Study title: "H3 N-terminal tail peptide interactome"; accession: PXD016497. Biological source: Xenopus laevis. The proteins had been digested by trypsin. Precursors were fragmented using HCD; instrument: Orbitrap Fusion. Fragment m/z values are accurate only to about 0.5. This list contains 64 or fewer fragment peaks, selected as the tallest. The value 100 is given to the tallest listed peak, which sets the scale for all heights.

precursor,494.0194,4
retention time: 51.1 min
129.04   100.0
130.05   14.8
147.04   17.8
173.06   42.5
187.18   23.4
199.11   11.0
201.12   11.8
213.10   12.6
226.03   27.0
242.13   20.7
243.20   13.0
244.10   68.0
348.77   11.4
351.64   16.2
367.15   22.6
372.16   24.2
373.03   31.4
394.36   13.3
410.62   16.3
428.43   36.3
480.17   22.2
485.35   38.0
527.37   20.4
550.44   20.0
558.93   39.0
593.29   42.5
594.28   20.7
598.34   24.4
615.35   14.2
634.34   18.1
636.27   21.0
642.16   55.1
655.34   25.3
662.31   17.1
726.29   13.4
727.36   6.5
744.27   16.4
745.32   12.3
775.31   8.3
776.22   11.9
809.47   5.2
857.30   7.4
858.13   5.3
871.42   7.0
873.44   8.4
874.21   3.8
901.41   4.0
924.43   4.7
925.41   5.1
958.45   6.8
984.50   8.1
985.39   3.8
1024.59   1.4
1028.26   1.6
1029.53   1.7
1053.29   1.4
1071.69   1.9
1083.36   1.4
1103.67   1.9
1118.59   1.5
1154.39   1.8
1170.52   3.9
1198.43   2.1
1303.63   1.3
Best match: AGTHILC(+47.98)IKDM(+15.99)AGLLKPK
Confidence: 90%
Other candidates: nothing close
Mods: trioxidation on C7 and oxidation on M11 | Molecular formula: C85H149N23O26S2 | Mass error: -0.0 ppm | Explained intensity: 54% | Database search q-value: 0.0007 | Residues the ladder does not order: A1-G2, T3-H4, K9-D10, M11-A12
Labelled peaks:
| m/z | ion |
|---|---|
| 147.04 | y1 |
| 244.10 | y2 |
| 372.16 | y3 |
| 485.35 | y4 |
| 598.34 | y5 |
| 655.34 | y6 |
| 873.44 | y8 |
| 558.93 | y10++ |
| 129.04 | b2 |
| 367.15 | b4 |
| 480.17 | b5 |
| 593.29 | b6 |
| 744.27 | b7 |
| 857.30 | b8 |
| 226.03 | y2-H2O |
| 373.03 | y10+++ or b7++ |
| 410.62 | y11+++ or b11-H2O+++ |
| 615.35 | y11++ or b11-H2O++ |
| 726.29 | b7-H2O or y7 |
| 594.28 | b6 iso1 |